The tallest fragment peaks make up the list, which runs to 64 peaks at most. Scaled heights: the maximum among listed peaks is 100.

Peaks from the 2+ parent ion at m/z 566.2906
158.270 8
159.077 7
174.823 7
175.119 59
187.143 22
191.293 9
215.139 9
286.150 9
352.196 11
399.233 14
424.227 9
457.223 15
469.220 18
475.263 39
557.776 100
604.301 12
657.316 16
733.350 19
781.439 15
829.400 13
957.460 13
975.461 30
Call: RLEEETAQR
Est. probability: 0.99
PTMs: none; Formula: C45H78N16O18; Calculated monoisotopic mass: 1130.5680 Da; Precursor mass error: -1.2 ppm; Intensity explained: 71%; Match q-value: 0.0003; Order not shown by the fragments: L2-E3, T6-A7
Assigned peaks:
158.270 8 none
159.077 7 none
174.823 7 none
175.119 59 y1
187.143 22 none
191.293 9 none
215.139 9 none
286.150 9 y2-NH3
352.196 11 none
399.233 14 b3
424.227 9 none
457.223 15 none
469.220 18 none
475.263 39 y4
557.776 100 precursor-NH3++
604.301 12 y5
657.316 16 b5
733.350 19 y6
781.439 15 none
829.400 13 b7
957.460 13 b8
975.461 30 y8

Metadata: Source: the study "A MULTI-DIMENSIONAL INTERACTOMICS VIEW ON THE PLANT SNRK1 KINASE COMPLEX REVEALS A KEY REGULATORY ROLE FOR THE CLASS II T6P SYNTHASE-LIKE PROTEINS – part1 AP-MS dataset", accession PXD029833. Sample organism: Arabidopsis thaliana. The peptides result from digestion with trypsin.